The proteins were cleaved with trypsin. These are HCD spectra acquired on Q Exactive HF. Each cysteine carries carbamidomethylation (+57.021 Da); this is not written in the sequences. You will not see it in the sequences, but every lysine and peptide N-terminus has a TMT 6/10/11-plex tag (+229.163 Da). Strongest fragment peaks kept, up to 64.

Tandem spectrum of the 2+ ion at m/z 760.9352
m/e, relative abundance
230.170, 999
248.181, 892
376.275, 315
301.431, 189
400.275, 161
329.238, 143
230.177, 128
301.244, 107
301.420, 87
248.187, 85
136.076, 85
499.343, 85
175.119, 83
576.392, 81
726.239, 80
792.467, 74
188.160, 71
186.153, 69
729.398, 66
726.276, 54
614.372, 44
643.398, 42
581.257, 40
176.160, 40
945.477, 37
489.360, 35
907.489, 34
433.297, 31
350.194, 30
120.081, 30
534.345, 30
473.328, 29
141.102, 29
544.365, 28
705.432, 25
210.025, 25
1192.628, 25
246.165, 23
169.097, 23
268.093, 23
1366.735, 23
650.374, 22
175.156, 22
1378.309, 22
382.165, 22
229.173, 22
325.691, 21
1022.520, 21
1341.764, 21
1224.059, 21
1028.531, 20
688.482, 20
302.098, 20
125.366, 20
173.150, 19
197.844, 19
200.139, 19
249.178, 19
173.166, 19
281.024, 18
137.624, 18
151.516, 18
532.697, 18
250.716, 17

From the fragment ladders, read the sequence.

The 2+ precursor ion, m/z 760.9352, has neutral mass 1519.856 Da.

From a start of water plus a proton (19.018), the y ions read from the C-terminal end:
y1 376.275: +357.257 = K(+229.16)
y2 489.360: +113.085 = L/I
y3 576.392: +87.032 = S
y4 705.432: +129.040 = E
y5 792.467: +87.035 = S
y6 907.489: +115.022 = D
y7 1022.520: +115.031 = D
y9 1192.628: +170.108 = a gap that fits A + V, or G + L/I (order open)
Whole peptide (MH+) minus the last y ion: 328.24 = V with the terminal +229.16

For the b series, read from the N-terminus and start from a proton (1.007):
b1 329.238: +328.231 = V with the terminal +229.16
b2 400.275: +71.037 = A
b3 499.343: +99.068 = V
b4 614.372: +115.029 = D
b5 729.398: +115.026 = D
b7 945.477: +216.079 = a gap that fits D + T, or E + S (order open)
Delta (MH+ - H2O - last b): 557.38 = an open gap

We match the spectrum to VAVDDSESLK, calculated mass 1519.850 Da. Caveat: nothing in these steps tells L from I.

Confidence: near certain
Identified fragments: 376.275 -> y1; 489.360 -> y2; 576.392 -> y3; 705.432 -> y4; 792.467 -> y5; 907.489 -> y6; 1022.520 -> y7; 1192.628 -> y9; 329.238 -> b1; 400.275 -> b2; 499.343 -> b3; 614.372 -> b4; 729.398 -> b5; 945.477 -> b7; 301.244 -> a1; 230.170 -> cleaved tag